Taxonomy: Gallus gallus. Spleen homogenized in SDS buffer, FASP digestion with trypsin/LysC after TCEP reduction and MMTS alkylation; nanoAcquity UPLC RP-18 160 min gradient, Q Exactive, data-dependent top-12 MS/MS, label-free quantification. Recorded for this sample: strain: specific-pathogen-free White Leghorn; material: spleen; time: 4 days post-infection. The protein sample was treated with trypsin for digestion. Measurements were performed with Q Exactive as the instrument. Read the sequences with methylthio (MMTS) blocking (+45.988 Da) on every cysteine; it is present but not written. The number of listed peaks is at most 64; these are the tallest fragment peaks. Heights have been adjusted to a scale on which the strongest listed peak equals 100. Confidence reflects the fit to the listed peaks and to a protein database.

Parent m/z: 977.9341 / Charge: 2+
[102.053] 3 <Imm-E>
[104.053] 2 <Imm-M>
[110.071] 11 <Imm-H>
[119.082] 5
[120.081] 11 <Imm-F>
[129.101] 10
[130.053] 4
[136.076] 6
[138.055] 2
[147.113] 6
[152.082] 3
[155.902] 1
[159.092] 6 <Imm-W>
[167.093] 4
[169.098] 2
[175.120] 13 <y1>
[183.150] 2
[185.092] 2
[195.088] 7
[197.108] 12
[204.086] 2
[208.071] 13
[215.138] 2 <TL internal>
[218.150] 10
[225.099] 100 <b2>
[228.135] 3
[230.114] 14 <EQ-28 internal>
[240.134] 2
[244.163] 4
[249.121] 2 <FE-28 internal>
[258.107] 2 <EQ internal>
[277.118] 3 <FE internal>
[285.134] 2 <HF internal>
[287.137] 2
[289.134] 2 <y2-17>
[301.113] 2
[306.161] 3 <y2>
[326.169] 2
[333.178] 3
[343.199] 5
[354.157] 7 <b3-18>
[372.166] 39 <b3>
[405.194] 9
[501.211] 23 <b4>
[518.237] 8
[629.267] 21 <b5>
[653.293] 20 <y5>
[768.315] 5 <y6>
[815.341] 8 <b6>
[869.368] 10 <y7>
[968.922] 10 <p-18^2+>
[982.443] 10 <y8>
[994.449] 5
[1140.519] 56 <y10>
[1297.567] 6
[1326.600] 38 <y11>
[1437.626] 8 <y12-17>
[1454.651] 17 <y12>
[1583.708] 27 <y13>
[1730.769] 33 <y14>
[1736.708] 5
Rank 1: SHFEQWGTLTDCVVMR (confident, 99%)
Chemical formula: C84H127N23O25S3
Precursor error: +0.0 ppm
Share of listed intensity explained: 77%
Bond coverage: 11 of 15
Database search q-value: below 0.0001